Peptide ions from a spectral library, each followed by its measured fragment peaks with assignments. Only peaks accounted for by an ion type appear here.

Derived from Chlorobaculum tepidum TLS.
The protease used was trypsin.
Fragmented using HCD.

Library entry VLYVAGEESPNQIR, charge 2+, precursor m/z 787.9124
185.165 ... 33 = a2
187.071 ... 4 = internal-GE
212.103 ... 4 = internal-PN
213.159 ... 64 = b2
228.134 ... 6 = internal-VAG
235.144 ... 31 = internal-YV-CO
249.160 ... 7 = internal-LY-CO
258.108 ... 6 = internal-AGE
263.139 ... 18 = internal-YV
277.154 ... 9 = internal-LY
288.204 ... 7 = y2
334.176 ... 7 = internal-YVA
340.160 ... 7 = internal-PNQ
357.177 ... 4 = internal-VAGE
358.212 ... 5 = b3-H2O
376.223 ... 50 = b3
416.262 ... 4 = y3
447.260 ... 4 = internal-LYVA
475.290 ... 4 = b4
610.332 ... 9 = y5-NH3
627.358 ... 28 = y5
697.369 ... 4 = y6-NH3
714.389 ... 40 = y6
843.431 ... 31 = y7
972.474 ... 14 = y8
1029.495 ... 89 = y9
1100.532 ... 100 = y10
1199.599 ... 38 = y11
1362.665 ... 17 = y12
1363.671 ... 19 = y12 13C
Estimated probability: 0.99